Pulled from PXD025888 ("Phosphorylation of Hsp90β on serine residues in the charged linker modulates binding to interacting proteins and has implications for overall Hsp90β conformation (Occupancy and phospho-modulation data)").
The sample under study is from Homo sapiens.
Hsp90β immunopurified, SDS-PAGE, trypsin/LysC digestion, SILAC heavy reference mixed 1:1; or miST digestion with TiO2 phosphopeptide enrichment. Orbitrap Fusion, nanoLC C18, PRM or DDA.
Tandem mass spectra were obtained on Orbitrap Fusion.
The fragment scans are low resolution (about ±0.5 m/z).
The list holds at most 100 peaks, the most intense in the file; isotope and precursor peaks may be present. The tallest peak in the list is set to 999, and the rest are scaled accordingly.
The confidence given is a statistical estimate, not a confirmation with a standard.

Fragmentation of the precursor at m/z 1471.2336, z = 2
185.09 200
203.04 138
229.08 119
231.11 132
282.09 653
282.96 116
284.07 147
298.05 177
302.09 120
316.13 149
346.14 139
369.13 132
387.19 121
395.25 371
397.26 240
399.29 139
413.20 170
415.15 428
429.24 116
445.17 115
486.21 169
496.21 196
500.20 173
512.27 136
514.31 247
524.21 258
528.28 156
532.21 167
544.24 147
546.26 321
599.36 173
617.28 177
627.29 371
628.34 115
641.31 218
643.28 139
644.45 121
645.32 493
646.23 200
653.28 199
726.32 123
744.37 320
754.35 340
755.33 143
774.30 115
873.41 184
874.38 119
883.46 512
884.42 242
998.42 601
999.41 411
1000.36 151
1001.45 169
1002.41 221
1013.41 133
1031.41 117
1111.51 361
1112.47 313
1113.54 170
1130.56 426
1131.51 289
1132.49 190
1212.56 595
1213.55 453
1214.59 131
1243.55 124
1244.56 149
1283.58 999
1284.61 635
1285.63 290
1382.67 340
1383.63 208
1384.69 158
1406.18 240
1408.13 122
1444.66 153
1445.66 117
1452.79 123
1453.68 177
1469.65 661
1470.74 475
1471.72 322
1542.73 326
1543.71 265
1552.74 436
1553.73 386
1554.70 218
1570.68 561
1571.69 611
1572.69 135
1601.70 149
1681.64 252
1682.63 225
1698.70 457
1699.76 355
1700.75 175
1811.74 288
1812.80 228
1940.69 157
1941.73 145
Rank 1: VMVDSLVEQEIQTSVATLDETEELPR[+10.0083]
Chance of being right: 99%
Mods: a heavy SILAC label on R26; Monoisotopic mass: 2940.4513 Da; Mass error: +0.5 ppm; Share of listed intensity explained: 58%; From protein: Nuclear pore complex protein Nup107 (NUP107, P57740); Residues: 455-480; Protein's organism: Homo sapiens; Precursor neutral mass: 2940.453 Da
Fragment ions: 185.09 [y1], 282.09 [y2], 395.25 [y3], 524.21 [y4], 653.28 [y5], 754.35 [y6], 883.46 [y7], 998.42 [y8], 1111.51 [y9], 1212.56 [y10], 1283.58 [y11], 1382.67 [y12], 1570.68 [y14], 1698.70 [y15], 1811.74 [y16], 231.11 [b2], 445.17 [b4], 532.21 [b5], 645.32 [b6], 744.37 [b7], 873.41 [b8], 1001.45 [b9], 1130.56 [b10], 1243.55 [b11], 627.29 [b6-18], 726.32 [b7-18], 1542.73 [b14-17], 203.04 [a2], 302.09 [a3], 617.28 [a6], 1444.66 [a13], 628.34 [b6-18 M+1], 646.23 [b6 M+1], 755.33 [y6 M+1], 874.38 [b8 M+1], 884.42 [y7 M+1], 999.41 [y8 M+1], 1112.47 [y9 M+1], 1131.51 [b10 M+1], 1213.55 [y10 M+1], 1284.61 [y11 M+1], 1383.63 [y12 M+1], 1543.71 [b14-17 M+1], 1571.69 [y14 M+1], 1699.76 [y15 M+1], 1812.80 [y16 M+1]